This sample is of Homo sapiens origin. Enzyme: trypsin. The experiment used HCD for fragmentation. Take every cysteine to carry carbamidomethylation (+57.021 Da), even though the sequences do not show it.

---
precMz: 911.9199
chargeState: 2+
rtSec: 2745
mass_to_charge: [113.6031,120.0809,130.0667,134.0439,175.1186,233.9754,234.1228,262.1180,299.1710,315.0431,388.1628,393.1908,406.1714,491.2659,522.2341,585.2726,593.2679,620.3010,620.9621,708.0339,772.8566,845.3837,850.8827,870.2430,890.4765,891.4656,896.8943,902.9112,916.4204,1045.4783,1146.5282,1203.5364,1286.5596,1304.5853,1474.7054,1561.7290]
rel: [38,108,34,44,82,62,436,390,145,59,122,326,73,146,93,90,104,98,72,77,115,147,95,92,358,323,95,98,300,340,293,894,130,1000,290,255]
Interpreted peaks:
175.1186  y1+ +R
393.1908  y3+ +SM
522.2341  y4+ +E
593.2679  y5+ +A
845.3837  y7+ +H[+15.9949]V
916.4204  y8+ +A
1045.4783  y9+ +E
1146.5282  y10+ +T
1203.5364  y11+ +G
1304.5853  y12+ +T
1474.7054  y14+ +GL
1561.7290  y15+ +S
262.1180  b2+ +NF
406.1714  b4+ +SG
620.3010  b6+ +LT
1286.5596  y12-H2O+
772.8566  y15-NH3++
388.1628  b4-H2O+
234.1228  a2+
902.9112  precursor-H2O++
120.0809  immonium F
Match: NFSGLTGTEAH[+15.9949]VAESMR (possible, 50%) or NFSGLTGTEAHVAESM[+15.9949]R (possible, 45%)
Source protein: Suppressor of cytokine signaling 6 (SOCS6, O14544) | Neutral mass: 1821.825 Da